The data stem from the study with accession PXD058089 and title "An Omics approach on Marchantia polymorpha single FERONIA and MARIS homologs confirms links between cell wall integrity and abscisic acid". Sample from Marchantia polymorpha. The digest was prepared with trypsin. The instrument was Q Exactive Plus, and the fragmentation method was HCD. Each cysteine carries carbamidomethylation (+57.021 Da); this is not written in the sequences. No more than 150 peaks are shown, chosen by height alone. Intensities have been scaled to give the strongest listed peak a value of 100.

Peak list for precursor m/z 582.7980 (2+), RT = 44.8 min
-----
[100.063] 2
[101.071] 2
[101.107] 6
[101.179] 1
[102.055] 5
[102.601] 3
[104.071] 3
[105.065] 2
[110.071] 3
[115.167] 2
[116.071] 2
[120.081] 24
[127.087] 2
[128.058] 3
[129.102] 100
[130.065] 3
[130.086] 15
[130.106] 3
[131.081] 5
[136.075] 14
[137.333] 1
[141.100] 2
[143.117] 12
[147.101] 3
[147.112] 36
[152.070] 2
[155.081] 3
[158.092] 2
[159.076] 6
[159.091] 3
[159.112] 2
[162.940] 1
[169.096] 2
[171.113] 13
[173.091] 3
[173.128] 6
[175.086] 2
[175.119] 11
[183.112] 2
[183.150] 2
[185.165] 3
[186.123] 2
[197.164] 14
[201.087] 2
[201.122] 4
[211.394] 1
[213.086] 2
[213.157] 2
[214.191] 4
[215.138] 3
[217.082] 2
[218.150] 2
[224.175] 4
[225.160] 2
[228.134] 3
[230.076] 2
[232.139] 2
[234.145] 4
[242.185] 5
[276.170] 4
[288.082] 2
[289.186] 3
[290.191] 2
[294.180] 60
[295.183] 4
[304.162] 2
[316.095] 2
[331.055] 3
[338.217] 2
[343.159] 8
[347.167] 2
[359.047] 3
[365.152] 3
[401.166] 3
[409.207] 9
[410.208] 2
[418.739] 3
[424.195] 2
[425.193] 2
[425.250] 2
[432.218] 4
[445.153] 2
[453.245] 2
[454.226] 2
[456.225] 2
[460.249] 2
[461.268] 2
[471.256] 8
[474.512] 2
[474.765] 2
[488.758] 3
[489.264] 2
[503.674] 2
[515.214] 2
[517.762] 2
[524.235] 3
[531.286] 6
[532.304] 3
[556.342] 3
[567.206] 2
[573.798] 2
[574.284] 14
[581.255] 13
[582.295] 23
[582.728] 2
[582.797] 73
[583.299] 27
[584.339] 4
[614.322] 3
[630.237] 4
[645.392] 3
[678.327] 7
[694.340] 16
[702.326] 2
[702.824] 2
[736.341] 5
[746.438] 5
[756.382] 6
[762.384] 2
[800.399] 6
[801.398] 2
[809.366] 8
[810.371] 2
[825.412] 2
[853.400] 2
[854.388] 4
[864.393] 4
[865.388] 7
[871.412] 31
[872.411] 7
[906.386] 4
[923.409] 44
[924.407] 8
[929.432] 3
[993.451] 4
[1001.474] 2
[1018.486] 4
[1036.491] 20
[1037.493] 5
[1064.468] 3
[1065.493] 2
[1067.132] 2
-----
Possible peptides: {"KINDLGDDFK": "99%"}
Modified residues: none | Molecular formula: C51H81N13O18 | Calculated mass: 1163.5823 Da | Error: -0.7 ppm | Protein: Uncharacterized protein (AXG93_684s1410, A0A176W8C0) | Location: 231-240 | Taxon: Marchantia polymorpha | Residues the ladder does not order: L5-G6
Fragment assignments:
- 129.102: y1-H2O+
- 582.797: precursor++
- 294.180: y2+
- 923.409: y8+
- 147.112: y1+
- 871.412: b8+
- 583.299: precursor++ 13C
- 120.081: imm(F)
- 1036.491: y9+
- 694.340: y6+
- 130.086: y1-NH3+
- 574.284: precursor-NH3++
- 171.113: internal-LG
- 143.117: internal-LG-CO
- 409.207: y3+
- 809.366: y7+
- 924.407: y8+ 13C
- 343.159: internal-IND
- 471.256: b4+
- 872.411: b8+ 13C
- 101.107: a1+
- 756.382: b7+
- 242.185: b2+
- 1037.493: y9+ 13C
- 224.175: b2-H2O+
- 295.183: y2+ 13C
- 854.388: b8-NH3+
- 276.170: y2-H2O+
- 906.386: y8-NH3+
- 214.191: a2+
- 1018.486: b9+
- 130.106: y1-H2O+ 13C
- 228.134: internal-IN
- 401.166: internal-DLGD
- 524.235: y4+
- 453.245: b4-H2O+
- 454.226: b4-NH3+
- 288.082: internal-GDD
- 853.400: b8-H2O+
- 230.076: internal-ND
- 810.371: y7+ 13C
- 410.208: y3+ 13C
- 225.160: b2-NH3+
- 338.217: b3-H2O+